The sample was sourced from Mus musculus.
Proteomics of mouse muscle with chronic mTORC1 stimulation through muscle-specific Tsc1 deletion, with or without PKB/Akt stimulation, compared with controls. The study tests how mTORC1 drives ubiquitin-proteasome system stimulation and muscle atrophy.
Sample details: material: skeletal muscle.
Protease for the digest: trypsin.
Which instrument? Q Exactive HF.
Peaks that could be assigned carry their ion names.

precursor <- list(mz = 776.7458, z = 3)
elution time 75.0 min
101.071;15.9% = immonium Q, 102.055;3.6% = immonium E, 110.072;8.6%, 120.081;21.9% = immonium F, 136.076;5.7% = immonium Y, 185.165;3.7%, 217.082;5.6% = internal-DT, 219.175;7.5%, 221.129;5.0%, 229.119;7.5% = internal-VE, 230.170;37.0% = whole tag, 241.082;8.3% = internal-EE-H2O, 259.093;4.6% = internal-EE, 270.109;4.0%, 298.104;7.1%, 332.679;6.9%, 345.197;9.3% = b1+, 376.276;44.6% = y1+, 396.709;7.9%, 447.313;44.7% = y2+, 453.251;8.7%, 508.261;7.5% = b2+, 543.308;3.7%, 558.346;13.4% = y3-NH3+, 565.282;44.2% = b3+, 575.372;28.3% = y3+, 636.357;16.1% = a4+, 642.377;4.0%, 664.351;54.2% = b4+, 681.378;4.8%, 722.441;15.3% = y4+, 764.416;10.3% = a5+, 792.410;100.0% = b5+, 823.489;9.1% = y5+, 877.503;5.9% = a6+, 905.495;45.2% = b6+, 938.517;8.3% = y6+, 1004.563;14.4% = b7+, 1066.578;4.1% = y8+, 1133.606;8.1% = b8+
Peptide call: [TMT6plex]-DYGVQLVEEGADTFQAK[TMT6plex] (firm, 99%)
Formula: C98[13C]8H164N22[15N]2O34; Calculated mass: 2327.2051 Da; Error: +4.5 ppm; Bonds covered: 15 of 16; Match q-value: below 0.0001; Species: Mus musculus; Order taken from the database: G10-A11